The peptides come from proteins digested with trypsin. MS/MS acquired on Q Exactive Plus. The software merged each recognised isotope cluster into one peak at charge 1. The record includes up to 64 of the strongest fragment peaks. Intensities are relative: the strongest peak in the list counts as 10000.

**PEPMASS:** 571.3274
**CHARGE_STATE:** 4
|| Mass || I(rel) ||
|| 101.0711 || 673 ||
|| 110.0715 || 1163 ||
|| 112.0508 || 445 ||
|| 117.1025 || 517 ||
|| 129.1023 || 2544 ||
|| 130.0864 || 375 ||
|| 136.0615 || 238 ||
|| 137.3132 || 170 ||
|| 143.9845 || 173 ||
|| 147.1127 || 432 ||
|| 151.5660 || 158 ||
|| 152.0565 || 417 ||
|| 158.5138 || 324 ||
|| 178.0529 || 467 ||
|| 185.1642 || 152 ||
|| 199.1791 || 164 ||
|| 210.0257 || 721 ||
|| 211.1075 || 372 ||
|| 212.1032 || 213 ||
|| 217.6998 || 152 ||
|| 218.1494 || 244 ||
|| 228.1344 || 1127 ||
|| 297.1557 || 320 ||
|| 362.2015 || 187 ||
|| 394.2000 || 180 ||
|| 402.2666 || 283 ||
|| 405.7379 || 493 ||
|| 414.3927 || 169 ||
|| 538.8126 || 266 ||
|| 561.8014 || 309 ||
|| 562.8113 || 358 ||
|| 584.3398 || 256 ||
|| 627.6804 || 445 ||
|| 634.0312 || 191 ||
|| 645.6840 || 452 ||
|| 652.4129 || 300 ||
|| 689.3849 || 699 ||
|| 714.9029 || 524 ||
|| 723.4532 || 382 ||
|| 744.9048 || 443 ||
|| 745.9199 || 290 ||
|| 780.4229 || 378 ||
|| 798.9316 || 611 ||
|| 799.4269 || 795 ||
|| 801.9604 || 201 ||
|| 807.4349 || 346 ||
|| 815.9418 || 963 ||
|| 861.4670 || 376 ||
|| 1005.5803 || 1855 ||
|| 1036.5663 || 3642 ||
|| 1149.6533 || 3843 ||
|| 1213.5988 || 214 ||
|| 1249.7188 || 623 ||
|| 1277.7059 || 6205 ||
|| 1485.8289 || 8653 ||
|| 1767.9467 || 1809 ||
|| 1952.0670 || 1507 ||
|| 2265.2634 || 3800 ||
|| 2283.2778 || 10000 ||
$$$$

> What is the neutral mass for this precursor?
Take the m/z, subtract 1.00728, multiply what remains by 4, and you get 2281.280 Da.

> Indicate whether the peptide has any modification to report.
None.

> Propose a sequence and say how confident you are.
RRQLQQPEIQPNAAHLALAK (0.99)

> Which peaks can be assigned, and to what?
imm Q 101.0711 | imm H 110.0715 | y1-H2O 129.1023 | y1-NH3 130.0864 | y1 147.1127 | y2 218.1494 | y4 402.2666 | b6++ 405.7379 | b16+++ 627.6804 | y6 652.4129 | y7 723.4532 | b12++ 744.9048 | b13++ 780.4229 | b14-NH3++ 807.4349 | b14++ 815.9418 | y10 1005.5803 | b8 1036.5663 | b9 1149.6533 | a10 1249.7188 | b10 1277.7059 | b15 1767.9467 | b17 1952.0670

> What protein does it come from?
NAD-dependent protein deacylase (cobB, Q8X8E0), residues 96 to 115.

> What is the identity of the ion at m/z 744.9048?
At m/z 744.9048: b12++, corresponding to the first 12 residues (RRQLQQPEIQPN), charge 2+.

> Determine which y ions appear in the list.
y1, y2, y4, y6, y7 and y10.

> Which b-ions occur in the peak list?
b6, b8, b9, b10, b12, b13, b14, b15, b16 and b17.